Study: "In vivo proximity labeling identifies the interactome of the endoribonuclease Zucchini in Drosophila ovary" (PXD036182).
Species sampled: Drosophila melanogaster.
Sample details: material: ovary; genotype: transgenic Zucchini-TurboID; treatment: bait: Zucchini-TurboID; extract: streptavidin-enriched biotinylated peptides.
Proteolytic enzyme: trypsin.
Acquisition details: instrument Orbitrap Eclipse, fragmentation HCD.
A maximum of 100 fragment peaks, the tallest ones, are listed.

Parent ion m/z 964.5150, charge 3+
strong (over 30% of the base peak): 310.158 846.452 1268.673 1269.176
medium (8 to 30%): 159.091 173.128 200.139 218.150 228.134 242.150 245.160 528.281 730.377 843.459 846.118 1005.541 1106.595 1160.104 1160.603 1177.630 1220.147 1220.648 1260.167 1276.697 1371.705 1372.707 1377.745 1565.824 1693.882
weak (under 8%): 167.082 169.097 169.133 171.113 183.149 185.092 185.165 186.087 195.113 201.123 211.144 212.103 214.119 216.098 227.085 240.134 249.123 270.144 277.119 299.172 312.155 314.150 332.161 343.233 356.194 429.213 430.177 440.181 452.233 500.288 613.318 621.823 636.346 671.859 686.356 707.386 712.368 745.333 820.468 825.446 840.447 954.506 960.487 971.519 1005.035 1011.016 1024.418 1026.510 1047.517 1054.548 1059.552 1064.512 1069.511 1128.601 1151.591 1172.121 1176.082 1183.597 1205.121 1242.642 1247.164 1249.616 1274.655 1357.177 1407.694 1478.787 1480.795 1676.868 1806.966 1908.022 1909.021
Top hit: GGIQPPSFVTTIQSTTVATGQLARFDAK
Match probability: 99%
Monoisotopic mass: 2890.5189 Da | Precursor mass error: +1.5 ppm | Explained intensity: 50%
Annotated peaks:
ion	m/z
a3	200.139
y2-17	201.123
y2	218.150
b3	228.134
internal GIQ	299.172
internal PSF-18	314.150
internal PSF	332.161
b4	356.194
internal PPSF	429.213
internal PPSFV	528.281
y5	636.346
y6	707.386
y7	820.468
y18^2+	954.506
y19^2+	1005.035
y9	1005.541
y10	1106.595
y11-17	1160.603
y11	1177.630
y23^2+	1220.147
y23^2+ isotope	1220.648
y24-17^2+	1260.167
y24^2+	1268.673
y24^2+ isotope	1269.176
y12	1276.697
y13	1377.745
y14	1478.787
y15	1565.824
y16-17	1676.868
y16	1693.882
y17	1806.966
y18	1908.022
y18 isotope	1909.021